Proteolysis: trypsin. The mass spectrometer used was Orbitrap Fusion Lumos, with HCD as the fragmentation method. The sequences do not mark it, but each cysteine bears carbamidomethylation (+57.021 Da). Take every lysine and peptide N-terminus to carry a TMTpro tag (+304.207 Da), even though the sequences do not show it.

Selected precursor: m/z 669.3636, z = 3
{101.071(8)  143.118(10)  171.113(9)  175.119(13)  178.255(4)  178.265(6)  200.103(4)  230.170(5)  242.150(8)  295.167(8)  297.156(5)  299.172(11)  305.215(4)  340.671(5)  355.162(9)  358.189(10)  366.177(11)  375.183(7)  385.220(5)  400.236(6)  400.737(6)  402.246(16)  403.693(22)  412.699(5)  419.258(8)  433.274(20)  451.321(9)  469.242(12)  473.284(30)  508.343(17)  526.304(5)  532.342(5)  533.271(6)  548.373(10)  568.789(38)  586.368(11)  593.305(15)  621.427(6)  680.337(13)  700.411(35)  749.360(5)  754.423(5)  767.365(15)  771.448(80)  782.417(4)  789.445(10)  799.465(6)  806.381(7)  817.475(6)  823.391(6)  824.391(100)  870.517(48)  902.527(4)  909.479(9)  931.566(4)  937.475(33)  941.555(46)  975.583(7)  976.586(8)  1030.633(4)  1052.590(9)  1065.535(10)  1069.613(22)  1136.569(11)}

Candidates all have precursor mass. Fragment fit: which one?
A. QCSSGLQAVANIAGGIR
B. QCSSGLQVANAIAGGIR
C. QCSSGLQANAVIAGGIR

Option A, QCSSGLQAVANIAGGIR.

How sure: very high
Peak assignments: 101.071: immonium Q, 143.118: internal GL-CO, 171.113: internal GL, 175.119: y1, 200.103: internal QA, 242.150: internal LQ, 299.172: internal GLQ, 305.215: cleaved tag, 385.220: y4-NH3, 402.246: y4, 433.274: b1, 473.284: y5, 586.368: y6, 593.305: b2, 680.337: b3, 700.411: y7, 749.360: b4-H2O, 754.423: y8-NH3, 767.365: b4, 771.448: y8, 806.381: b5-H2O, 824.391: b5, 870.517: y9, 909.479: a6, 937.475: b6, 941.555: y10, 1052.590: y11-NH3, 1065.535: b7, 1069.613: y11, 1136.569: b8